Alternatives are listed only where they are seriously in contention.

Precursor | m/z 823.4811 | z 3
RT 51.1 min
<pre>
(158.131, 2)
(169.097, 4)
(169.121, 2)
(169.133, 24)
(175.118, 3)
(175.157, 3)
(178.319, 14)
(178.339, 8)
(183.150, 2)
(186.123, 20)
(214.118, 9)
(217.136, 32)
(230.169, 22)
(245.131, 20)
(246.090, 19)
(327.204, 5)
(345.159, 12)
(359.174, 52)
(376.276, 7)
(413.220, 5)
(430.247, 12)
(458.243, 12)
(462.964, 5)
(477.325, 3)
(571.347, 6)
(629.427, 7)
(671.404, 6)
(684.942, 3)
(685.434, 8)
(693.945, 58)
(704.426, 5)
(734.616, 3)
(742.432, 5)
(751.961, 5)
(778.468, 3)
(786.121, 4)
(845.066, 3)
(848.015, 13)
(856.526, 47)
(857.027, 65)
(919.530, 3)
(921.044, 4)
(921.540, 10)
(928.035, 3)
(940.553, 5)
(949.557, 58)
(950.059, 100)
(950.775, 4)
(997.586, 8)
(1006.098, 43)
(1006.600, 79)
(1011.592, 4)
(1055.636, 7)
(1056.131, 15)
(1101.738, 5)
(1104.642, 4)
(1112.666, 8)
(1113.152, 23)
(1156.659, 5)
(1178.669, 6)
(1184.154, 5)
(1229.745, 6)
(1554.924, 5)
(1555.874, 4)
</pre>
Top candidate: IMNVIGEPIDERGPIK[+229.1629]TK[+229.1629]
Probability: 99%
Calculated monoisotopic mass: 2467.4238 Da
Error: -0.9 ppm
Explained intensity: 80%
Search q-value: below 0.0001
Organism: Homo sapiens
Assigned peaks: 186.12 is int(NV-CO), 214.12 is int(NV), 217.14 is a2, 230.17 is intact tag, 245.13 is b2, 246.09 is int(MN), 327.20 is int(NVI), 345.16 is int(MNV), 359.17 is b3, 376.28 is y1, 430.25 is a4, 458.24 is b4, 477.33 is y2, 629.43 is y7(2+), 684.94 is y8-H2O(2+), 685.43 is y8-NH3(2+), 693.95 is y8(2+), 848.02 is y11-NH3(2+), 856.53 is y11(2+), 857.03 is y11(2+) M+1, 921.04 is y12(2+), 940.55 is y13-H2O(2+), 949.56 is y13(2+), 950.06 is y13(2+) M+1, 997.59 is y14-NH3(2+), 1006.10 is y14(2+), 1006.60 is y14(2+) M+1, 1055.64 is y15(2+), 1056.13 is y15(2+) M+1, 1101.74 is y6, 1112.67 is y16(2+)

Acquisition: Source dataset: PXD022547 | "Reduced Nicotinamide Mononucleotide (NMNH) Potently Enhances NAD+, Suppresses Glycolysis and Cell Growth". The sample originates from Homo sapiens. Recorded for this sample: material: cultured cells. The digesting enzyme was trypsin. Fragmentation by HCD; spectra measured on Orbitrap Fusion Lumos.